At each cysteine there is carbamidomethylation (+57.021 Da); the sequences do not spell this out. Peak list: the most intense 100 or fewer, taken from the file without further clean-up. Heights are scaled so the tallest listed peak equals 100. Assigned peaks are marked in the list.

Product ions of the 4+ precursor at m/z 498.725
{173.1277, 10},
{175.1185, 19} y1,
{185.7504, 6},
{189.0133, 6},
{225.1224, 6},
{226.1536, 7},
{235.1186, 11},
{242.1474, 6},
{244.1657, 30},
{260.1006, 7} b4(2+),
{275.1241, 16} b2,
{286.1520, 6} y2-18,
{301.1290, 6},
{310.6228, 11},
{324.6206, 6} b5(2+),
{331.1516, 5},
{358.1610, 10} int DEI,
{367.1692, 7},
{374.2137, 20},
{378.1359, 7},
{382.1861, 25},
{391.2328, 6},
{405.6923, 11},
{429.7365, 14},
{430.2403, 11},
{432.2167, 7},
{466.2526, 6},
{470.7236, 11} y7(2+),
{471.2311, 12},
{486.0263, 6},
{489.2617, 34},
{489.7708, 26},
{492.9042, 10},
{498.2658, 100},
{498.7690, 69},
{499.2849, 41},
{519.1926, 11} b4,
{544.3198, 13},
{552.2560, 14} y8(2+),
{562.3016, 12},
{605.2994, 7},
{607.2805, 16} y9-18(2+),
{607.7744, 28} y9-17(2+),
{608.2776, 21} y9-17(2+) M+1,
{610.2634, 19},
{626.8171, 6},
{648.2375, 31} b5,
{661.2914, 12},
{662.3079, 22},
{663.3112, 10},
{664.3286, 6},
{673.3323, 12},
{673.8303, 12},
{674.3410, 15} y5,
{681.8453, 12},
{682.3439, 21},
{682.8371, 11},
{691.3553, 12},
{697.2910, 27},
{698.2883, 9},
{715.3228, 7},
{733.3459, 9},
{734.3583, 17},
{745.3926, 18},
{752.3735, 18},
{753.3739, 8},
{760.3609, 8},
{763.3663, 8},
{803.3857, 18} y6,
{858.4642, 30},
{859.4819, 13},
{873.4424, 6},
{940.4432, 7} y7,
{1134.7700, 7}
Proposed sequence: HHEDEIQYHEQEIER
Reliability: 0.99
Chemical formula: C84H122N26O31
Theoretical neutral mass: 1990.8769 Da
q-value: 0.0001
From protein: ATPase inhibitor, mitochondrial (Atp5if1, G3H1Z3)
Measured neutral mass: 1990.871 Da

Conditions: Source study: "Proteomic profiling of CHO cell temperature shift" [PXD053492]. The sample was taken from Cricetulus griseus. Sample conditions: strain: CHO-K1 (monoclonal antibody producing); material: cells; medium: SFM-II; treatment: temperature shift to 31 °C. Proteolysis: trypsin. Instrument used: Orbitrap Eclipse. Fragmentation used: HCD.